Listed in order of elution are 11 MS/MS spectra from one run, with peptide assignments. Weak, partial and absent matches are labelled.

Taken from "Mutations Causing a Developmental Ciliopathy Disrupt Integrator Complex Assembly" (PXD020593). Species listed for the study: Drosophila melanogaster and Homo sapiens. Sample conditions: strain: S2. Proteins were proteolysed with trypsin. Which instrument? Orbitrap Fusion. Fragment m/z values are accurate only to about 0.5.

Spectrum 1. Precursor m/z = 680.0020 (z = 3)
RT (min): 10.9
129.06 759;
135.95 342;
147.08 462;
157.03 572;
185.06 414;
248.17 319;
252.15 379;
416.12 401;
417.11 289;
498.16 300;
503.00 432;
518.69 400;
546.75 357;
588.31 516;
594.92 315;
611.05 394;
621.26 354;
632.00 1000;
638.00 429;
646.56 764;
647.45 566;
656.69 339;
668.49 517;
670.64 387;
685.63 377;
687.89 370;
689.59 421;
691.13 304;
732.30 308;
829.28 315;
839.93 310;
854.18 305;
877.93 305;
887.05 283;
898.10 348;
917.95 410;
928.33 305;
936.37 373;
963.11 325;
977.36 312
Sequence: AINHNKPSDDEAIESPATK at M+1 - 0.99
Formula: C85H137N25O33
Theoretical neutral mass: 2035.9811 Da
Organism: Drosophila melanogaster
Order taken from the database: A1-I2, N3-S8, I13-E14, P16-A17
Marked peaks: 147.08 -> y1; 248.17 -> y2; 416.12 -> y4; 503.00 -> y5; 588.31 -> y11^2+; 185.06 -> b2; 977.36 -> b9; 546.75 -> b10^2+; 611.05 -> b11^2+; 646.56 -> b12^2+; 129.06 -> y1-H2O; 157.03 -> a2; 632.00 -> y12^2+ or y6

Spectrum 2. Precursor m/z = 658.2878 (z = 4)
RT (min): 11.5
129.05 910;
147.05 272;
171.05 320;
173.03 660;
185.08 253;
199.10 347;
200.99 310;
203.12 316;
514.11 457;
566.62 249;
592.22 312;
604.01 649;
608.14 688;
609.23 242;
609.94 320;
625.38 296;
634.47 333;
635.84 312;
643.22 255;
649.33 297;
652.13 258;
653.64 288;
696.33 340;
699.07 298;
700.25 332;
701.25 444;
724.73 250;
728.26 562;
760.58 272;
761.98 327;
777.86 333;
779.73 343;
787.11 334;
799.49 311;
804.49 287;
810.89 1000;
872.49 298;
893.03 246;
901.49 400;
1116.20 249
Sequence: AEPTEEGN(deam)NNNDEKETETIETHK - 0.45; else AEPTEEGNN(deam)NNDEKETETIETHK - 0.20; else AEPTEEGNNN(deam)NDEKETETIETHK - 0.20; else AEPTEEGNNNN(deam)DEKETETIETHK - 0.05
Organism: Drosophila melanogaster
Marked peaks under the best match: 147.05 -> y1; 514.11 -> y4; 728.26 -> y6; 787.11 -> y13^2+; 901.49 -> y15^2+; 1116.20 -> y19^2+; 810.89 -> y21^3+; 200.99 -> b2; 129.05 -> y1-H2O; 699.07 -> b13-H2O^2+; 173.03 -> a2; 653.64 -> parent-H2O^4+

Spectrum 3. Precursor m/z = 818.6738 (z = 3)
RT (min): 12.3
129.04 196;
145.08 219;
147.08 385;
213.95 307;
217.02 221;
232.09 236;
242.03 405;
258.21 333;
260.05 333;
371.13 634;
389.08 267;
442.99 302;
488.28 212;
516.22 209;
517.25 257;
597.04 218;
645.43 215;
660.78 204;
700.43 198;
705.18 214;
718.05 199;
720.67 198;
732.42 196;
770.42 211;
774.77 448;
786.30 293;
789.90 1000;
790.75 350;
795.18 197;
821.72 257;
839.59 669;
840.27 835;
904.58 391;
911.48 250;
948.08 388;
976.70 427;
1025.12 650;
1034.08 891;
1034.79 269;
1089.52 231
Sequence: DGSENGSEVGSN(deam)EESDNDDKIQK - 0.55; else DGSEN(deam)GSEVGSNEESDNDDKIQK - 0.35
Organism: Drosophila melanogaster
Marked peaks under the best match: 147.08 -> y1; 516.22 -> y4; 488.28 -> y8^2+; 660.78 -> y11^2+; 718.05 -> y12^2+; 840.27 -> y15^2+; 904.58 -> y16^2+; 948.08 -> y17^2+; 976.70 -> y18^2+; 732.42 -> y20^3+; 260.05 -> b3; 389.08 -> b4; 1034.08 -> b20^2+; 129.04 -> y1-H2O; 242.03 -> b3-H2O; 145.08 -> a2; 232.09 -> a3; 371.13 -> b4-H2O or y3-NH3

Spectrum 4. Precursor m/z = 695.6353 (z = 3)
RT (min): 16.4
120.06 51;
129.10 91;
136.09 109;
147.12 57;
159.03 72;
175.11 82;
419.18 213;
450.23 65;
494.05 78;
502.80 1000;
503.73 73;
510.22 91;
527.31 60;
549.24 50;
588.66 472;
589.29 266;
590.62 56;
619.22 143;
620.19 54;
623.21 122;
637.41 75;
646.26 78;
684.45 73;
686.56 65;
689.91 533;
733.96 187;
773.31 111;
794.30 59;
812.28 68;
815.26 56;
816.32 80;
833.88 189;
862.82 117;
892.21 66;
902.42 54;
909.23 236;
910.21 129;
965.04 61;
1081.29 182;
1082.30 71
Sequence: RFDGFGNN(deam)GDNRDSGNWR - 0.99
Formula: C86H121N31O31
Theoretical neutral mass: 2083.8845 Da
Organism: Drosophila melanogaster
Order taken from the database: F2-D3, G4-F5, G6-N7, G9-D10, N11-D13, S14-N16
Marked peaks: 175.11 -> y1; 619.22 -> y5; 502.80 -> y8^2+; 588.66 -> y10^2+; 646.26 -> y11^2+; 833.88 -> y15^2+; 965.04 -> y17^2+; 419.18 -> b3; 623.21 -> b5; 794.30 -> b7; 909.23 -> b8; 1081.29 -> b10; 733.96 -> b13^2+; 862.82 -> b16^2+; 892.21 -> b8-NH3; 129.10 -> a1; 689.91 -> parent-H2O^3+; 120.06 -> imm. F; 159.03 -> imm. W; 620.19 -> y5 M+1; 910.21 -> b8 M+1; 1082.30 -> b10 M+1

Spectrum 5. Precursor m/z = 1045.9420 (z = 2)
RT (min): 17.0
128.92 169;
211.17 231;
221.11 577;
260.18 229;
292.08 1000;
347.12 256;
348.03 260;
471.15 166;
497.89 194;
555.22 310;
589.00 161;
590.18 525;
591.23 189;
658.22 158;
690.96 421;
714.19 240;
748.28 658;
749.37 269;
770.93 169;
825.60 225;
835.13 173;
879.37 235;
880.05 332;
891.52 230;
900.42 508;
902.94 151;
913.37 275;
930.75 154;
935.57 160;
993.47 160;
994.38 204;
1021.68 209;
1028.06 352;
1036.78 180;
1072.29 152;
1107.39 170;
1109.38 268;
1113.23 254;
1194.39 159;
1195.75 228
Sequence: YGAMN(deam)GTSNSNNMGTNSELK - 0.80; else YGAMNGTSN(deam)SNNMGTNSELK - 0.10
Marked peaks under the best match: 260.18 -> y2; 590.18 -> y5; 748.28 -> y7; 993.47 -> y9; 1107.39 -> y10; 835.13 -> y16^2+; 900.42 -> y17^2+; 221.11 -> b2; 292.08 -> b3; 128.92 -> y1-H2O; 891.52 -> y17-H2O^2+; 879.37 -> y8 or b9-H2O; 1194.39 -> y11 or b12-H2O; 1036.78 -> parent-H2O^2+; 591.23 -> y5 M+1; 749.37 -> y7 M+1

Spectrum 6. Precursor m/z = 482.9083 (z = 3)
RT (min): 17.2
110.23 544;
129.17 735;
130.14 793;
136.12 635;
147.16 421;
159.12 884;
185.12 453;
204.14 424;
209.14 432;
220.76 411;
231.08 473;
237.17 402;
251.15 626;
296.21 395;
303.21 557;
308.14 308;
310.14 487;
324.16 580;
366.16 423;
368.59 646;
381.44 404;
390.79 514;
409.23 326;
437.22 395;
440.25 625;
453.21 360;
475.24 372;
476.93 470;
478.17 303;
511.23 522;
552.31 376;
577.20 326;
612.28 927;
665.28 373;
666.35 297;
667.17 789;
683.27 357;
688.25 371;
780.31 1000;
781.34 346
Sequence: N(deam)DIHWPATAHVGK - 0.98
Formula: C65H95N19O19
Theoretical neutral mass: 1445.7052 Da
Organism: Drosophila melanogaster
Order taken from the database: N1-D2, H4-W5
Marked peaks: 147.16 -> y1; 204.14 -> y2; 303.21 -> y3; 440.25 -> y4; 511.23 -> y5; 612.28 -> y6; 683.27 -> y7; 780.31 -> y8; 390.79 -> y8^2+; 552.31 -> y10^2+; 231.08 -> b2; 667.17 -> b5; 476.93 -> parent-H2O^3+; 110.23 -> imm. H; 159.12 -> imm. W; 781.34 -> y8 M+1

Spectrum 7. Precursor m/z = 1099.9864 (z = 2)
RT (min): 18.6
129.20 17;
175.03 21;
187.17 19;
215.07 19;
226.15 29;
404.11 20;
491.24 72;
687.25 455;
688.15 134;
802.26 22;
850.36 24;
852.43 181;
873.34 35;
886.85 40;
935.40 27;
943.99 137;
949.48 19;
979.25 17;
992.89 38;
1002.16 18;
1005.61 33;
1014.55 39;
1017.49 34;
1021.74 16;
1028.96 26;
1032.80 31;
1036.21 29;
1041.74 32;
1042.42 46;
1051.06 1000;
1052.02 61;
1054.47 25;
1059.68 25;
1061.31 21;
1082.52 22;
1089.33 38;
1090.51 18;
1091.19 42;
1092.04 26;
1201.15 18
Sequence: unknown

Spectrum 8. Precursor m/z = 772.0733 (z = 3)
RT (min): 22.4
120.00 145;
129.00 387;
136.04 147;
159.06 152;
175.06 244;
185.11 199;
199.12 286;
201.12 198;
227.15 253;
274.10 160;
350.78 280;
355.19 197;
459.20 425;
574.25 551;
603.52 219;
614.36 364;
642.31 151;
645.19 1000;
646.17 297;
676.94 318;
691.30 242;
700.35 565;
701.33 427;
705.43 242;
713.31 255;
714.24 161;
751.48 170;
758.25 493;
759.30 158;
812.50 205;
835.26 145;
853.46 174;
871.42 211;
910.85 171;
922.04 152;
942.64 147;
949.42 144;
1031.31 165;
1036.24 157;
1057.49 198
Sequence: IIQSEKPTASVEC(cam)LIAN(deam)GVQR - 0.90
Formula: C98H168N28O34S
Theoretical neutral mass: 2313.1998 Da
Order taken from the database: S4-E12, G18-Q20
Marked peaks: 175.06 -> y1; 459.20 -> y4; 574.25 -> y5; 645.19 -> y6; 758.25 -> y7; 871.42 -> y8; 227.15 -> b2; 355.19 -> b3; 642.31 -> b12^2+; 835.26 -> b15^2+; 853.46 -> y8-H2O; 700.35 -> y13-H2O^2+; 713.31 -> b13-H2O^2+; 199.12 -> a2; 646.17 -> y6 M+1; 759.30 -> y7 M+1

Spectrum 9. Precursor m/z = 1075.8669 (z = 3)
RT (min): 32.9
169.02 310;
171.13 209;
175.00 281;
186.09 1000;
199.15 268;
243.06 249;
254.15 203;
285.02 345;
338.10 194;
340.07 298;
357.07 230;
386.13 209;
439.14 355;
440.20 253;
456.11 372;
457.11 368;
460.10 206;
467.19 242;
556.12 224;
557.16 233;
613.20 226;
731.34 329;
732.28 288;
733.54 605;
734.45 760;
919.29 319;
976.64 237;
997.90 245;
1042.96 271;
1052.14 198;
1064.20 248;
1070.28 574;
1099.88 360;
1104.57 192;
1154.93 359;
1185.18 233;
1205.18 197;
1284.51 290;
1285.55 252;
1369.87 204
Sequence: GQVTAVADDGIFVDVDGVPESMKYPFVN(deam)VR - 0.50; else GQVTAVADDGIFVDVDGVPESMKYPFVNVR at M+1 - 0.10; else other - 0.40
Marked peaks under the best match: 175.00 -> y1; 732.28 -> y6; 734.45 -> y12^2+; 919.29 -> y16^2+; 613.20 -> y16^3+; 976.64 -> y17^2+; 1099.88 -> y19^2+; 1185.18 -> y21^2+; 186.09 -> b2; 285.02 -> b3; 386.13 -> b4; 556.12 -> b6; 1369.87 -> b26^2+; 169.02 -> b2-NH3; 439.14 -> b5-H2O

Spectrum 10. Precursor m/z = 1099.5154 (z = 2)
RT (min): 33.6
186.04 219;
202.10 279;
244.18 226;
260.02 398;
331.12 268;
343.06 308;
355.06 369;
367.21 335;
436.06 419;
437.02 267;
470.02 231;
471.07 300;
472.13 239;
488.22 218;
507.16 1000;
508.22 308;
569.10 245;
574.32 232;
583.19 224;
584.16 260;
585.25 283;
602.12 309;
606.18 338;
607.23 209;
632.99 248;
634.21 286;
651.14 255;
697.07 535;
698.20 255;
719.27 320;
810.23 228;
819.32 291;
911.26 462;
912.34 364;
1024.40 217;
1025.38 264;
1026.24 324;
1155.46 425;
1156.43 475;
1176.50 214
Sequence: DGSLN(deam)YIEENDEVLVAGFGR - 0.90
Formula: C95H144N24O36
Theoretical neutral mass: 2197.0175 Da
Organism: Drosophila melanogaster
Order taken from the database: D1-S3, L4-N5, I7-E9, N10-V13, G17-R20
Marked peaks: 436.06 -> y4; 507.16 -> y5; 606.18 -> y6; 719.27 -> y7; 1176.50 -> y11; 260.02 -> b3; 488.22 -> b5; 651.14 -> b6; 355.06 -> b4-H2O; 470.02 -> b5-H2O; 471.07 -> b5-NH3; 632.99 -> b6-H2O; 634.21 -> b6-NH3; 508.22 -> y5 M+1

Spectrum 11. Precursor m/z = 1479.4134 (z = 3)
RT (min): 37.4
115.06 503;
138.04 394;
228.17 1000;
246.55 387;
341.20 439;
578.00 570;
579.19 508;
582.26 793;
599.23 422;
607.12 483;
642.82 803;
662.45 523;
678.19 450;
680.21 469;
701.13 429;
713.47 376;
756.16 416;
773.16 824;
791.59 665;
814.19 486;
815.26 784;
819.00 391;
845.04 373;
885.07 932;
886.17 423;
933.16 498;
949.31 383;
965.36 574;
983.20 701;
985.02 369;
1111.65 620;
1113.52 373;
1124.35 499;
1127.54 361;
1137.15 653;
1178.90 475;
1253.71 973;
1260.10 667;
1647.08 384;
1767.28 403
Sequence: not identified